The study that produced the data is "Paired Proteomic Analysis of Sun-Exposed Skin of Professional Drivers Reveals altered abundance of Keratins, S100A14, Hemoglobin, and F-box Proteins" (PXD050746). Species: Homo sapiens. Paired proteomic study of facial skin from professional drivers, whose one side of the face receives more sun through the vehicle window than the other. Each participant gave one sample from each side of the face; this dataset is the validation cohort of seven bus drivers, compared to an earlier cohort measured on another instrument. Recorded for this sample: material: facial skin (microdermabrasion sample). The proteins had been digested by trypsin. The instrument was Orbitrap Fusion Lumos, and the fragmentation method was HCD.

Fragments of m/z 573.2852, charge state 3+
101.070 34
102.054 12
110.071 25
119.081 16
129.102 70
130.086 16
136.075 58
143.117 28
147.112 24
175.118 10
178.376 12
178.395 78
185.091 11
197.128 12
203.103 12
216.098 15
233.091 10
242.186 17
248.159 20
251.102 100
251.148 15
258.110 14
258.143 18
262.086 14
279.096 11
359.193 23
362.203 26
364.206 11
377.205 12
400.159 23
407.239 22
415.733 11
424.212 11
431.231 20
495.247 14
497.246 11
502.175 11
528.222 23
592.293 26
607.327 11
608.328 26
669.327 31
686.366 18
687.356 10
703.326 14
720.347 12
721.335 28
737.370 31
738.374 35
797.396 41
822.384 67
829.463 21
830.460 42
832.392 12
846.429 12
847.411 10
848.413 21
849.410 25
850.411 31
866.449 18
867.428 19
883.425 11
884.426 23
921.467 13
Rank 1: [+57.0215]-VLHFDQVTENTTEK
Conf.: uncertain, 55%
Other candidates: VLH[+57.0215]FDQVTENTTEK [outside chance, 15%]
Too few site-determining ions to place the modification firmly.
Peak assignments for the first candidate:
| m/z | ion |
|---|---|
| 101.070 | imm(Q) |
| 102.054 | imm(E) |
| 110.071 | imm(H) |
| 129.102 | a1 |
| 130.086 | y1-NH3 |
| 147.112 | y1 |
| 242.186 | a2 |
| 258.143 | y2-H2O |
| 359.193 | y3-H2O |
| 377.205 | y3 |
| 400.159 | internal HFD |
| 407.239 | b3 |
| 528.222 | internal HFDQ |
| 592.293 | y5 |
| 669.327 | b5 |
| 703.326 | y6-H2O |
| 721.335 | y6 |
| 797.396 | b6 |
| 822.384 | y7 |
| 921.467 | y8 |